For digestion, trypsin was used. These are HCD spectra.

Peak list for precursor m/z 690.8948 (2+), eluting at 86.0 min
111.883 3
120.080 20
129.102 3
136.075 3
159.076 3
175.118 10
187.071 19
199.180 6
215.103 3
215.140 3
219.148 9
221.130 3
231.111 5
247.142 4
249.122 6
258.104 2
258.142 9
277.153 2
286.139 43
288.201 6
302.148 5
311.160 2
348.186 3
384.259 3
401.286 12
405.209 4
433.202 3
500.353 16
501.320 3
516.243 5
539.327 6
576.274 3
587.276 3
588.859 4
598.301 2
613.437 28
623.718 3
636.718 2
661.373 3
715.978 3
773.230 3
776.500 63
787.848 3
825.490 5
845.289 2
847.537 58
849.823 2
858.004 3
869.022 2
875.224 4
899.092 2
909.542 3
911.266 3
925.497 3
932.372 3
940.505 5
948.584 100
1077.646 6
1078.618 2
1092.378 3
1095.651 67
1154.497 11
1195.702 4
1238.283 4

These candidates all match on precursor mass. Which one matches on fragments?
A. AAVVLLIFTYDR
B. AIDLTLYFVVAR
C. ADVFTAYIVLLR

Result: C, ADVFTAYIVLLR. For the b and y ions, the match counts are 1 for A, 1 for B and 12 for C.

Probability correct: 0.99
Fragment assignments: {"immonium F": 120.080, "immonium Y": 136.075, "a2": 159.076, "y1": 175.118, "b2": 187.071, "internal-DV": 215.103, "internal-VF-CO": 219.148, "internal-FT-H2O": 231.111, "internal-VF": 247.142, "internal-FT": 249.122, "a3": 258.142, "internal-YI": 277.153, "b3": 286.139, "y2": 288.201, "y3-NH3": 384.259, "y3": 401.286, "a4": 405.209, "b4": 433.202, "y4": 500.353, "b5-H2O": 516.243, "y9-H2O++": 539.327, "b6-H2O": 587.276, "y10-H2O++": 588.859, "y5": 613.437, "y6": 776.500, "y7": 847.537, "y8": 948.584, "y9-H2O": 1077.646, "y9-NH3": 1078.618, "y9": 1095.651}